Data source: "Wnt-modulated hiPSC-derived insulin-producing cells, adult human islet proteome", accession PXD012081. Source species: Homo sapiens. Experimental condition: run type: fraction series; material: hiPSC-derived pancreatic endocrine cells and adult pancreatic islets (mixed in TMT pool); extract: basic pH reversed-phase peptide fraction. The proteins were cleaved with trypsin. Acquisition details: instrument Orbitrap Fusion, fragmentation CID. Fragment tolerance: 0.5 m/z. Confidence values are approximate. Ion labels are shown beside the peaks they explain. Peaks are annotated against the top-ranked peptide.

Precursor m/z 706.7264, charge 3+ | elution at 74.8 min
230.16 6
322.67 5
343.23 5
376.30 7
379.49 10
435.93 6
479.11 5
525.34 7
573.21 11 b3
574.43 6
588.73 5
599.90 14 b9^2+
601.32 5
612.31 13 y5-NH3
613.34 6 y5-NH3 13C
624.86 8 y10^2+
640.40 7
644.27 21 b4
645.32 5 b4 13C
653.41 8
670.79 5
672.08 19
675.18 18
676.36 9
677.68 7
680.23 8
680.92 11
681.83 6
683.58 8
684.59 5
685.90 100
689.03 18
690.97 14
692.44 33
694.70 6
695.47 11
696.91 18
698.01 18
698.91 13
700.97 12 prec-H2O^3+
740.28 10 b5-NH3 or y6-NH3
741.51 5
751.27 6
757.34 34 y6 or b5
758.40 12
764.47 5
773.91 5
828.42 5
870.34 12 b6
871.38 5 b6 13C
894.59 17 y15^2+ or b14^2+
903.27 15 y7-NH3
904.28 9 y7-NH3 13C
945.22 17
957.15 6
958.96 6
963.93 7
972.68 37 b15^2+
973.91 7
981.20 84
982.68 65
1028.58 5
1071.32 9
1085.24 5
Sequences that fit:
1. [TMT6plex]-TNQAILSQLYQSPNRR - 99%
Chemical formula: C88[13C]4H153N28[15N]O28
Calculated mass: 2117.1544 Da
Bond coverage: 5 of 15
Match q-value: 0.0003
Protein's organism: Homo sapiens
Residues whose order the peaks leave open: T1-Q3, S7-L9, Y10-R15